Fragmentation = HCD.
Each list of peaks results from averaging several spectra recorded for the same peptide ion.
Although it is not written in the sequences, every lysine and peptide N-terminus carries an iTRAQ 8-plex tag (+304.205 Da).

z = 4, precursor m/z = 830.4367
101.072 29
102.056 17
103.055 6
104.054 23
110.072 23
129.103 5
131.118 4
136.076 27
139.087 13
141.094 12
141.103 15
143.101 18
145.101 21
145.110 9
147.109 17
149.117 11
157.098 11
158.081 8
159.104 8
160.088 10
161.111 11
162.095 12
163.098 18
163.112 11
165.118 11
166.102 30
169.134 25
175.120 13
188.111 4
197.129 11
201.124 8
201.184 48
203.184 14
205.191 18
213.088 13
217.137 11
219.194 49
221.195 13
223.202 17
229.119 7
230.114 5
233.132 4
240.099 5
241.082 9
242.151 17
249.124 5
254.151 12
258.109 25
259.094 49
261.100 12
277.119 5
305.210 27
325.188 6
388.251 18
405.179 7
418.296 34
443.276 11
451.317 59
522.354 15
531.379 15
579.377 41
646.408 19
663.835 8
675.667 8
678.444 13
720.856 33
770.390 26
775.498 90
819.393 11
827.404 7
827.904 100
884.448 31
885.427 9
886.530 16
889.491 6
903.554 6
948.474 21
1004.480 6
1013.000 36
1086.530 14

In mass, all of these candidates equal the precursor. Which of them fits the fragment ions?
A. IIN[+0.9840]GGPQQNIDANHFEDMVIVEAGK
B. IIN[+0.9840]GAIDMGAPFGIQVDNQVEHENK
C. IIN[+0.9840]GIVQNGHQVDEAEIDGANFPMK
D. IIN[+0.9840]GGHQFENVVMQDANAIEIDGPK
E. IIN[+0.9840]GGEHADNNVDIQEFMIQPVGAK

Result: E, IIN[+0.9840]GGEHADNNVDIQEFMIQPVGAK. Matched ions (b and y): 6 for A, 4 for B, 4 for C, 4 for D and 19 for E.

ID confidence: 99%
Assigned peaks: 451.317 = y1; 522.354 = y2; 579.377 = y3; 678.444 = y4; 775.498 = y5; 388.251 = y5++; 903.554 = y6; 418.296 = b1; 531.379 = b2; 646.408 = b3; 889.491 = b6; 663.835 = b10++; 720.856 = b11++; 770.390 = b12++; 827.904 = b13++; 884.448 = b14++; 948.474 = b15++; 1013.000 = b16++; 1086.530 = b17++; 886.530 = y6-NH3; 819.393 = b13-NH3++; 1004.480 = b16-NH3++; 129.103 = int(VG-CO); 157.098 = int(VG); 169.134 = int(PV-CO); 197.129 = int(PV); 201.124 = int(IN[+0.9840]-CO); 229.119 = int(IN[+0.9840]); 230.114 = int(QE-CO); 240.099 = int(QE-H2O); 242.151 = int(IQ); 249.124 = int(EF-CO); 254.151 = int(PVG); 258.109 = int(QE); 277.119 = int(EF); 325.188 = int(QPV); 405.179 = int(QEF); 101.072 = Imm-Q; 102.056 = Imm-E; 104.054 = Imm-M; 110.072 = Imm-H; 305.210 = tag ion